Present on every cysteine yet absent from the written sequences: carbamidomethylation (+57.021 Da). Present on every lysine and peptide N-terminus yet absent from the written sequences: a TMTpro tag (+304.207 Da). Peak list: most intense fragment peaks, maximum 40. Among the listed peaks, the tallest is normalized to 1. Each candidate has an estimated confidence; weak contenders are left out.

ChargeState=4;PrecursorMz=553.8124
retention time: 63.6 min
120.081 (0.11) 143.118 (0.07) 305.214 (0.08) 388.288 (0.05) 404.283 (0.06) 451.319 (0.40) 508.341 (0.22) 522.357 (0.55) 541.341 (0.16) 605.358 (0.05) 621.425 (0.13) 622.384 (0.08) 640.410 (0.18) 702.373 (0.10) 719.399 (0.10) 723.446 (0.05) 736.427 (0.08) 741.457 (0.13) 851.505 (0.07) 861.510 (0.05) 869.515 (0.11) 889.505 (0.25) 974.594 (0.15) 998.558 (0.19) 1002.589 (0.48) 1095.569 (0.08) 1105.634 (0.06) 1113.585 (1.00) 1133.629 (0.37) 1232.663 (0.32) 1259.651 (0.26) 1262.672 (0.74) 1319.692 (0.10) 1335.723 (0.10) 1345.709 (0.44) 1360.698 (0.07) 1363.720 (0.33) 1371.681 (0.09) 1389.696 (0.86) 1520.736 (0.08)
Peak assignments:
mz,ion
305.214,tag ion
451.319,y1
508.341,y2
605.358,y3-17
622.384,y3
719.399,y4-17
736.427,y4
861.510,a5
889.505,b5
974.594,a6
1002.589,b6
1105.634,a7
1133.629,b7
1262.672,b8
1335.723,a9
1345.709,b9-18
1363.720,b9
Best candidate: RDEIAIMETINNGK
Estimated confidence: firm, 99%
Modifications: only the fixed ones; Elemental formula: C82[13C]14H164N22[15N]4O30S; Theoretical neutral mass: 2211.2178 Da; Precursor mass error: +1.2 ppm; Matched intensity: 45%; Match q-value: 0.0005; Protein: 4-trimethylaminobutyraldehyde dehydrogenase (Aldh9a1, Q9JLJ3); Protein positions: 88-101; Organism: Rattus norvegicus; Order not fixed by the main ion series: R1-A5

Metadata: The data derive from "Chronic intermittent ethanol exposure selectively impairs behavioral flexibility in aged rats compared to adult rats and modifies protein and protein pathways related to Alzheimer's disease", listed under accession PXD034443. The sample was sourced from Rattus norvegicus. Digested with trypsin. Instrument used: Q Exactive HF.